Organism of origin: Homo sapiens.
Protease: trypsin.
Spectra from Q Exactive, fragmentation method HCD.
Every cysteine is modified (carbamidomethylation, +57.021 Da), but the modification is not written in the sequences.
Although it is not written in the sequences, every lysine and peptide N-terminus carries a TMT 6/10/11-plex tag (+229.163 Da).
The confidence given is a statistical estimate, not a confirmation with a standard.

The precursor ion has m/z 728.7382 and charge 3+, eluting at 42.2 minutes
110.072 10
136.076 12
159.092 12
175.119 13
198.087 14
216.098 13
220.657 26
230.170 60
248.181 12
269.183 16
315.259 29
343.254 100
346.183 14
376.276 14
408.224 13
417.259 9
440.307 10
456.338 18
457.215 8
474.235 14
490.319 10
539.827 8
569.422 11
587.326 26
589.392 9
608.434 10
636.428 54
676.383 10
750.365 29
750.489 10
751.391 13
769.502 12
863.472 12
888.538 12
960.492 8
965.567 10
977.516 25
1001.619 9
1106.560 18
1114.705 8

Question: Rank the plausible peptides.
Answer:
- IPPVNTNLENLYLQGNR - high, 99%

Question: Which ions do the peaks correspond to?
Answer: 136.076 is immonium Y | 175.119 is y1 | 198.087 is NT-H2O internal | 216.098 is NT internal | 230.170 is cleaved tag | 315.259 is a1 | 343.254 is b1 | 346.183 is y3 | 408.224 is PPVN internal | 440.307 is b2 | 457.215 is y4-NH3 | 587.326 is y5 | 608.434 is a4 | 636.428 is b4 | 863.472 is y7 | 960.492 is y8-NH3 | 965.567 is b7 | 977.516 is y8 | 1106.560 is y9

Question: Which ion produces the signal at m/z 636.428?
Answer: Ion: b4. m/z: 636.428. Corresponds to the first 4 residues (IPPV), charge 1+.

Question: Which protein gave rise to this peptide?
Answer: Fibromodulin (FMOD, Q06828), residues 308 to 324.